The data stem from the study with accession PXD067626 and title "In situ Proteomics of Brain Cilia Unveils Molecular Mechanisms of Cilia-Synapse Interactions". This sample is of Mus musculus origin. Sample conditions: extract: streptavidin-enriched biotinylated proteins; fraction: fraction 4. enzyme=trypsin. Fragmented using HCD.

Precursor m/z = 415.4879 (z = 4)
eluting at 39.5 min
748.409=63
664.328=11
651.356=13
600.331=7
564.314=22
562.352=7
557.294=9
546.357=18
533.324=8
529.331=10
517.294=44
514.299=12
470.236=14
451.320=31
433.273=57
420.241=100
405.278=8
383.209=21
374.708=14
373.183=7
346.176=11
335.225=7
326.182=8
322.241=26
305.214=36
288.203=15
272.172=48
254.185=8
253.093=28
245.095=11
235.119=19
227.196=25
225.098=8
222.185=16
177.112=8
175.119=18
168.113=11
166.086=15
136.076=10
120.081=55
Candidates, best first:
1. (tmtpro)-QLIDHPHLEPR (99%)
Modifications: a TMTpro tag on the N-terminus; Chemical formula: C68[13C]7H120N20[15N]2O20; Calculated mass: 1657.9225 Da; Error: +0.0 ppm; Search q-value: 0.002; Observed mass: 1657.922 Da; Cleavage: one end was not made by the enzyme
Peak labels:
175.119: y1 +R
272.172: y2 +P
514.299: y4 +LE
651.356: y5 +H
326.182: y5 2+
748.409: y6 +P
374.708: y6 2+
557.294: y9 2+ +IDH
433.273: b1 +(tmtpro)-Q
546.357: b2 +L
420.241: b8 3+
529.331: b2-NH3
564.314: b7-H2O 2+
405.278: a1
225.098: int DH-CO
235.119: int HP
253.093: int DH
305.214: tag ion